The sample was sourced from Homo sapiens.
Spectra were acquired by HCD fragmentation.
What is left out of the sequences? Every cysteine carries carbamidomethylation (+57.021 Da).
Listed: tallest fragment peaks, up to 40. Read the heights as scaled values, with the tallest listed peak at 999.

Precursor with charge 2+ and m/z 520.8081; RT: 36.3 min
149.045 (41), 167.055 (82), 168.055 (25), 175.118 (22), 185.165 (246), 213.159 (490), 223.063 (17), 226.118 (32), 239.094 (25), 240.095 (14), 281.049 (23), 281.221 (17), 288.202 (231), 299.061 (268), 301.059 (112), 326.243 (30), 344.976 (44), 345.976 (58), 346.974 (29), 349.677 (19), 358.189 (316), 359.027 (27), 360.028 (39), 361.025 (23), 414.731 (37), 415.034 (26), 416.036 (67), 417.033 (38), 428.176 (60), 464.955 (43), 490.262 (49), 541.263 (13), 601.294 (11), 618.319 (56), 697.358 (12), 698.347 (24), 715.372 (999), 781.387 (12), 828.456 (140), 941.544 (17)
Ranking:
* VLIPQSDLR - 99%
PTMs: none
Chemical formula: C46H81N13O14
Calculated monoisotopic mass: 1039.6026 Da
Error: -0.9 ppm
Cleavages seen: 7 of 8
Source protein: Pre-mRNA-processing-splicing factor 8 (PRPF8, Q6P2Q9)
Residues the ladder does not order: S6-D7
Peak identities:
149.045 41 ?
167.055 82 ?
168.055 25 ?
175.118 22 y1
185.165 246 a2
213.159 490 b2
223.063 17 ?
226.118 32 int PQ
239.094 25 ?
240.095 14 ?
281.049 23 ?
281.221 17 ?
288.202 231 y2
299.061 268 ?
301.059 112 ?
326.243 30 b3
344.976 44 ?
345.976 58 ?
346.974 29 ?
349.677 19 y6-NH3 2+
358.189 316 y6 2+
359.027 27 ?
360.028 39 ?
361.025 23 ?
414.731 37 y7 2+
415.034 26 ?
416.036 67 ?
417.033 38 ?
428.176 60 int PQSD
464.955 43 ?
490.262 49 y4
541.263 13 int PQSDL
601.294 11 y5-NH3
618.319 56 y5
697.358 12 y6-H2O
698.347 24 y6-NH3
715.372 999 y6
781.387 12 ?
828.456 140 y7
941.544 17 y8